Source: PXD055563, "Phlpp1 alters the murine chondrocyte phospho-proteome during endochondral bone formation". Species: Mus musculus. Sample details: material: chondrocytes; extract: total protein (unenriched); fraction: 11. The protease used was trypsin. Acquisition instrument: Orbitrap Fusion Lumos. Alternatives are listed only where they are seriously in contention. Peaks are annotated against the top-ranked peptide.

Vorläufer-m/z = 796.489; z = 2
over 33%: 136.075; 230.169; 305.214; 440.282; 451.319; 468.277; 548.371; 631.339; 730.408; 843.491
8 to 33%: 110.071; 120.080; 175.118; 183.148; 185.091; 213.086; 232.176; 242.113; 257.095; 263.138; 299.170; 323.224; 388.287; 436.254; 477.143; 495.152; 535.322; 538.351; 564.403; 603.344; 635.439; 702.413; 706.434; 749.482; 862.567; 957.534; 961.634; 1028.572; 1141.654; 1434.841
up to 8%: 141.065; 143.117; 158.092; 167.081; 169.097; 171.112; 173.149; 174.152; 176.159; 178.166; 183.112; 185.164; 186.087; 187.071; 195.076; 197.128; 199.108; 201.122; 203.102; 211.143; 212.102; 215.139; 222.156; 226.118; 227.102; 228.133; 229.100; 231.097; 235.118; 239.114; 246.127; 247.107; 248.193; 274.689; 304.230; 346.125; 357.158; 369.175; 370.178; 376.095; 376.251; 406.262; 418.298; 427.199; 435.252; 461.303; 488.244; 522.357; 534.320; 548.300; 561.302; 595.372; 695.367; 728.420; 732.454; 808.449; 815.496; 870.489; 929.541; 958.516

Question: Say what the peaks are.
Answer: {"Y immonium": 136.075, "internal-NA-CO": 158.092, "internal-NA": 186.087, "internal-LN": 228.133, "internal-YV": 263.138, "internal-LNA": 299.170, "cleaved tag": 305.214, "a1": 440.282, "y1": 451.319, "b1": 468.277, "y2": 564.403, "a2": 603.344, "b2": 631.339, "y3": 635.439, "a3": 702.413, "b3": 730.408, "y4-NH3": 732.454, "y4": 749.482, "a4": 815.496, "b4": 843.491, "y5": 862.567, "a5": 929.541, "b5": 957.534, "y6": 961.634, "b6": 1028.572, "b7": 1141.654}

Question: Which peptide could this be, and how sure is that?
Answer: (tmtpro)-YYVLNALK(tmtpro) (0.99)

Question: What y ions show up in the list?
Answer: y1, y2, y3, y4, y5 and y6.

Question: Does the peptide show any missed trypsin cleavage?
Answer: Missed cleavages: none.

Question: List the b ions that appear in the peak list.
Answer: b1, b2, b3, b4, b5, b6 and b7.

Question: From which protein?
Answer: Pre-mRNA-processing-splicing factor 8 (Prpf8, Q99PV0), residues 453 to 460.